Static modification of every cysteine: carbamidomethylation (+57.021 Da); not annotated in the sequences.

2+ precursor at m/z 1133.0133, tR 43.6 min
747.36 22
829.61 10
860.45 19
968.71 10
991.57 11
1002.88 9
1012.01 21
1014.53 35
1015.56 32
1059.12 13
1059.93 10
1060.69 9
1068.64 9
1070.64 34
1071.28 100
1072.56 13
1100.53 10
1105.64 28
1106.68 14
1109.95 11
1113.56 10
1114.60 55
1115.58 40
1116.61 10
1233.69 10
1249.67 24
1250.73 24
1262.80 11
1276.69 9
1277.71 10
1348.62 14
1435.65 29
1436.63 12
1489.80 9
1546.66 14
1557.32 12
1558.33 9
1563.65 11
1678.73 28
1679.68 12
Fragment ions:
747.36 → y6
860.45 → y7
968.71 → y17++
991.57 → y8
1012.01 → y18++
1014.53 → b10-H2O
1105.64 → y9
1106.68 → y9 13C
1233.69 → y10
1348.62 → y11
1435.65 → y12
1436.63 → y12 13C
1546.66 → y13-NH3
1563.65 → y13
1678.73 → y14
1679.68 → y14 13C
Hits:
#1 LESGTVDQSDQNMLDEDQLK [almost certain, 99%]
Elemental formula: C91H149N25O40S | Monoisotopic mass: 2264.0114 Da | Mass error: +0.3 ppm | Backbone bonds with an ion: 11 of 19 | Observed mass: 2264.012 Da

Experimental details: Taxon: Chlamydomonas reinhardtii. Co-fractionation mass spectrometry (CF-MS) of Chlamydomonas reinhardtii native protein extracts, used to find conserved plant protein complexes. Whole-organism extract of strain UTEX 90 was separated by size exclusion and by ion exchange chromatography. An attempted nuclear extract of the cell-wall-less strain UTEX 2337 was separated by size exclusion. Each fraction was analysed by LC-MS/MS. The sample: run type: fraction series; material: whole cells; fraction: 50. Digested with trypsin. Fragmentation method: CID. Fragment m/z values are accurate only to about 0.5.